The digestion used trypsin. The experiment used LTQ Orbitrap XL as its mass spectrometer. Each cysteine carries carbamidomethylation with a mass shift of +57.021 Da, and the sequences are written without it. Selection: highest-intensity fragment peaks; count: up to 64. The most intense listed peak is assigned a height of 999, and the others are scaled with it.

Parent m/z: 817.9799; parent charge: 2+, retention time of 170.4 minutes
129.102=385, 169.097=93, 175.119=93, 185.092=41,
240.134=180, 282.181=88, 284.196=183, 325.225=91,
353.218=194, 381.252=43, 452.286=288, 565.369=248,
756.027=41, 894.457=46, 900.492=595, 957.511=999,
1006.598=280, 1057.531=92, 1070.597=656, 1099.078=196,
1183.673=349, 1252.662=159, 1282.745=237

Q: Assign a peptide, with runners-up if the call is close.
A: APAIVILGPGSLATAQR (confidence 0.99)

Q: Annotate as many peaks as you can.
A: 175.119: y1 +R, 900.492: y9, 957.511: y10 +G, 1070.597: y11 +L, 1183.673: y12 +I, 1282.745: y13 +V, 169.097: b2 +AP, 240.134: b3 +A, 353.218: b4 +I, 452.286: b5 +V, 565.369: b6 +I, 325.225: a4, 282.181: int(PAI), 284.196: int(AIV), 381.252: int(PAIV)

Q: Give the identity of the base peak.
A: m/z 957.511, ion y10, the last 10 residues (GPGSLATAQR), charge 1+.

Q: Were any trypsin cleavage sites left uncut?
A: Zero.

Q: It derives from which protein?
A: Precorrin-3B C17-methyltransferase (cobJ, Q88DJ9), residues 9 to 25.